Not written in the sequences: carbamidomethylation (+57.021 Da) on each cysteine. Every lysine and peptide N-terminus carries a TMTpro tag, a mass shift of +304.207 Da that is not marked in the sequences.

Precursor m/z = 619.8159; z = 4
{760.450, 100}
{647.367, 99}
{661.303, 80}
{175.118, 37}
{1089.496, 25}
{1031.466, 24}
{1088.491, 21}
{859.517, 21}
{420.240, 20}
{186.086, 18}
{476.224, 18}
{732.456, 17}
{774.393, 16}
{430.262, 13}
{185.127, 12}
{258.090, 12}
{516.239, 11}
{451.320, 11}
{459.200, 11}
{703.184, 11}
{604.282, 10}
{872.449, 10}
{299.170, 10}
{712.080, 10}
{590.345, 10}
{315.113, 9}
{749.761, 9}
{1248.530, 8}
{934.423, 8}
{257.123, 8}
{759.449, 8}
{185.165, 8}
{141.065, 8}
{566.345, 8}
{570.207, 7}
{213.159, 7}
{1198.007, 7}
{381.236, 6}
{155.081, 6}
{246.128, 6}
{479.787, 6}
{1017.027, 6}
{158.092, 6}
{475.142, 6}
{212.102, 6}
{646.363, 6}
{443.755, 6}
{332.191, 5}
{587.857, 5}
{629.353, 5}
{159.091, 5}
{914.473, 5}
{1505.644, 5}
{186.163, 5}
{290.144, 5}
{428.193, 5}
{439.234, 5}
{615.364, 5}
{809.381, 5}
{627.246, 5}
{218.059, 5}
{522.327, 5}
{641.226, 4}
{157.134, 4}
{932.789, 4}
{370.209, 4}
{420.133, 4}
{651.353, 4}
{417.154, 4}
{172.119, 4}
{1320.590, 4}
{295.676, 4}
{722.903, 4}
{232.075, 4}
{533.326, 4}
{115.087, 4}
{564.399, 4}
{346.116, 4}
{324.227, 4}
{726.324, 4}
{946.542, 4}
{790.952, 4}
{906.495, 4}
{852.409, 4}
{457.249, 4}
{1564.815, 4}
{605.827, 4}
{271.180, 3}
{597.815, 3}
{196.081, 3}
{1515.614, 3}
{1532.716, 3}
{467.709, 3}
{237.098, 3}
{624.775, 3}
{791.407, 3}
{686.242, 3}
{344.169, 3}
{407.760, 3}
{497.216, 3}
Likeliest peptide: DLGGIVLANACGPCIGQWDR (99%)
Modified residues: only the fixed ones | Formula: C100[13C]7H171N29[15N]2O32S2 | Theoretical neutral mass: 2475.2323 Da | Precursor mass error: +0.9 ppm | Intensity explained: 69% | Bonds covered: 16 of 19 | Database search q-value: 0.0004 | Protein's organism: Homo sapiens
Fragment assignments:
ion	m/z
GP internal	155.08
LA-CO internal	157.13
y1-NH3	158.09
imm. W	159.09
y1	175.12
LA internal	185.13
IV-CO internal	185.17
AN internal	186.09
IV internal	213.16
CG internal	218.06
AC internal	232.08
ANA internal	257.12
PC internal	258.09
y2	290.14
LAN internal	299.17
CGP internal	315.11
NAC internal	346.12
LANA internal	370.21
ANAC internal	417.15
b1	420.24
GPCI internal	428.19
y3-NH3	459.20
y7^2	467.71
CGPC internal	475.14
y3	476.22
y8^2	516.24
b2	533.33
b3	590.35
y4	604.28
b4-H2O	629.35
b4	647.37
y5	661.30
a5	732.46
b5	760.45
y6	774.39
b6	859.52
y7	934.42
y8	1031.47
y9	1088.49
y9 iso1	1089.50
y10	1248.53

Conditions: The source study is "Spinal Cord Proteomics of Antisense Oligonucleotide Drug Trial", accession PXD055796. organism=Homo sapiens. Cleaved with trypsin. The peptide ions were fragmented by HCD; the mass spectrometer was Orbitrap Astral.